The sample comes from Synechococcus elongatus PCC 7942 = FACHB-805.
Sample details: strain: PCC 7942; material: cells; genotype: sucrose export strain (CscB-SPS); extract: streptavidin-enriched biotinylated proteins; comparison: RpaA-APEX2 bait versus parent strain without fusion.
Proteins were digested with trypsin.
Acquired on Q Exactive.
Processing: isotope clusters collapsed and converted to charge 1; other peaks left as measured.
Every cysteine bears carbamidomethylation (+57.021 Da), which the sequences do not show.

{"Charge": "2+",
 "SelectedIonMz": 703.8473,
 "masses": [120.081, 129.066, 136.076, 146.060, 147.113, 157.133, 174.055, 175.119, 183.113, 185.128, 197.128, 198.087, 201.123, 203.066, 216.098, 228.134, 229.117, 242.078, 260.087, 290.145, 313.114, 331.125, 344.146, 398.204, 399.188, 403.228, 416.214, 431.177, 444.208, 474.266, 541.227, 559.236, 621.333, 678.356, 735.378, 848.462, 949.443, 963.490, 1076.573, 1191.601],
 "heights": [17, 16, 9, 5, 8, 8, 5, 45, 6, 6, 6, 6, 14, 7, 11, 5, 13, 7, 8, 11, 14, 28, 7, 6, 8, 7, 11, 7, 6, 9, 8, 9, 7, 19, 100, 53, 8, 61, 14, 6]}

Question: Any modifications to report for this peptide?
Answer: No modifications to list.

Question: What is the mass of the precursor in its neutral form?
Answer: It is 1405.680 Da, since (m/z − 1.00728) × 2 gives that value.

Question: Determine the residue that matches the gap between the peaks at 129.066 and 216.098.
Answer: For a gap of 87.032, the match is serine (S), with residue mass 87.032.

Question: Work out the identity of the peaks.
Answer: 120.08 -> imm(F); 129.07 -> b2; 157.13 -> internal AI-CO; 175.12 -> y1; 185.13 -> internal AI; 198.09 -> b3-H2O; 201.12 -> internal DL-CO; 203.07 -> internal SD; 216.10 -> b3; 228.13 -> internal LGG; 229.12 -> internal DL; 242.08 -> internal GSD-H2O; 260.09 -> internal GSD; 290.15 -> y2; 313.11 -> b4-H2O; 331.13 -> b4; 344.15 -> internal DLD; 403.23 -> y3; 416.21 -> a5; 431.18 -> internal SDLD; 444.21 -> b5; 474.27 -> y4; 541.23 -> b6-H2O; 559.24 -> b6; 621.33 -> y5; 678.36 -> y6; 735.38 -> y7; 848.46 -> y8; 963.49 -> y9; 1076.57 -> y10; 1191.60 -> y11

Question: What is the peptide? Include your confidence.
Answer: AGSDLDLGGFAIDR
Certainty: high, 99%

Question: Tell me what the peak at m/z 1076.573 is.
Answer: You are looking at y10 at m/z 1076.573, which corresponds to the last 10 residues (LDLGGFAIDR), charge 1+.

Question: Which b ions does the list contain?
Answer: b2, b3, b4, b5 and b6.